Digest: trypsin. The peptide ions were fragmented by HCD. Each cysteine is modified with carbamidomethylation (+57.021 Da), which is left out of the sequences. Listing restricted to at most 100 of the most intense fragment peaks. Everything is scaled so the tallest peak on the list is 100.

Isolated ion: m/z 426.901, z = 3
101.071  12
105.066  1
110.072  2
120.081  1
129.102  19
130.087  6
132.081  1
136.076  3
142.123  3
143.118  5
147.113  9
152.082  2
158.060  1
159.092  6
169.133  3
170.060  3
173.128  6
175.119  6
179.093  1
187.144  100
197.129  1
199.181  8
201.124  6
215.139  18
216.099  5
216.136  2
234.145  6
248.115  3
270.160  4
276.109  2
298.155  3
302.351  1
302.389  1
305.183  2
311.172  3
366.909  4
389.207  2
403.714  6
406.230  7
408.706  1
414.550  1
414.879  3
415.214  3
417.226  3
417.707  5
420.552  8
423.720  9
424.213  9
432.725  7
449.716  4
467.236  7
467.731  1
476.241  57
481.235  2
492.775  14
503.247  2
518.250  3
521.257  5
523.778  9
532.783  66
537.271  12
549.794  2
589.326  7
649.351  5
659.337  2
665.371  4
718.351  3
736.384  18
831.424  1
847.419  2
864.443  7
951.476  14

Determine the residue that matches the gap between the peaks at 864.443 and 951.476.
Observed difference: 87.033. Matching residue: serine (S). Residue mass: 87.032.

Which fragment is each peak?
147.113 (y1), 234.145 (y2), 305.183 (y3), 406.230 (y4), 521.257 (y5), 649.351 (y6), 736.384 (y7), 864.443 (y8), 432.725 (y8^2), 951.476 (y9), 476.241 (y9^2), 532.783 (y10^2), 589.326 (y11^2), 215.139 (b2), 129.102 (y1-H2O), 130.087 (y1-NH3), 216.136 (y2-H2O), 389.207 (y4-NH3), 503.247 (y5-H2O), 847.419 (y8-NH3), 423.720 (y8-H2O^2), 424.213 (y8-NH3^2), 467.236 (y9-H2O^2), 467.731 (y9-NH3^2), 523.778 (y10-H2O^2), 197.129 (b2-H2O), 187.144 (a2), 173.128 (internal IS-CO), 201.124 (internal IS), 216.099 (internal SQ), 101.071 (imm. Q)

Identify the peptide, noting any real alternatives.
TLISQSKDTASK [high, 99%]

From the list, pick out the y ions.
y1, y2, y3, y4, y5, y6, y7, y8, y9, y10 and y11.

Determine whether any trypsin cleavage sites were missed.
The peptide has 1, after K7.